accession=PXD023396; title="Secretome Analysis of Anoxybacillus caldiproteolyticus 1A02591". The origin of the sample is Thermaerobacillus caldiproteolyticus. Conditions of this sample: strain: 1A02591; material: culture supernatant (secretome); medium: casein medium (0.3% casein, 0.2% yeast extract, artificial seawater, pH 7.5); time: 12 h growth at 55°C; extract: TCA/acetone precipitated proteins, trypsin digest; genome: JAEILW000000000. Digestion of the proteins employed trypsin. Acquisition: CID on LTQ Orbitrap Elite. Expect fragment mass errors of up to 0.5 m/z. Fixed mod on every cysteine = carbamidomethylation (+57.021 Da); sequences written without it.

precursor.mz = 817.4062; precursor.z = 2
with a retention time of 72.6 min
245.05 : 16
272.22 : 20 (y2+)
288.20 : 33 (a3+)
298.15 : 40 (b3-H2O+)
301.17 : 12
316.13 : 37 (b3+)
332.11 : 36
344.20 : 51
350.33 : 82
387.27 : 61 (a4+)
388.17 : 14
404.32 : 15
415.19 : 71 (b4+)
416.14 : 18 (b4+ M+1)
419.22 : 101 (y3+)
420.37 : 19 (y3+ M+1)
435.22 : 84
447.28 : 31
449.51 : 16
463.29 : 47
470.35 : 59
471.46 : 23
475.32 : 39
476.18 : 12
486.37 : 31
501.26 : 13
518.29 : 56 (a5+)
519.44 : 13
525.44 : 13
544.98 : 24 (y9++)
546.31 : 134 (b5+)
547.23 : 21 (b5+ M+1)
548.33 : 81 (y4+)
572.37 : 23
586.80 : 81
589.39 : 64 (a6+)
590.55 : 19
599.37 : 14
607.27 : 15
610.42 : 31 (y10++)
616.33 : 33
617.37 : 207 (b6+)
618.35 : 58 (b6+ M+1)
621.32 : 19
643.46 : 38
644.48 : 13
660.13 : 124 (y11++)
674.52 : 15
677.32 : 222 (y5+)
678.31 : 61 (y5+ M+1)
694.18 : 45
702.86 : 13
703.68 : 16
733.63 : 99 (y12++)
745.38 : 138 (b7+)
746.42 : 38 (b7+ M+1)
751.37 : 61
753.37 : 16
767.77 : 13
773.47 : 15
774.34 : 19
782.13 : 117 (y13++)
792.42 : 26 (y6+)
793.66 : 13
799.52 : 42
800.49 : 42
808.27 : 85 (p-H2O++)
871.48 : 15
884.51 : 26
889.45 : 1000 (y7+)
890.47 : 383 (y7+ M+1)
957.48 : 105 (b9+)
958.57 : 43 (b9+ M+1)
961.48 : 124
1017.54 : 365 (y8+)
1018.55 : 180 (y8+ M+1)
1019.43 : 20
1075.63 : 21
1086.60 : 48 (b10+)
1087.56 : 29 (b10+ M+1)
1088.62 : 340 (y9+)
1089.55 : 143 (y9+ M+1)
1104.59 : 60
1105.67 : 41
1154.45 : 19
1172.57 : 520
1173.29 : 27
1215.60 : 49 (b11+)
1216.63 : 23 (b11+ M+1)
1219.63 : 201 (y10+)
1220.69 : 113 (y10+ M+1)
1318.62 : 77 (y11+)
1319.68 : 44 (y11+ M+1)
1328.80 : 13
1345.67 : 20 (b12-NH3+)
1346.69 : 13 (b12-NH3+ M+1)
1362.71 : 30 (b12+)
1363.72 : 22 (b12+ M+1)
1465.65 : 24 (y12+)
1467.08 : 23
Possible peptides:
1. APFVMAKPDEEFPR	99%
Elemental formula: C75H112N18O21S | Precursor mass error: +0.5 ppm | Matched intensity: 72% | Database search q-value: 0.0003 | Neutral mass: 1632.798 Da | Stretches of unproven order: P13-R14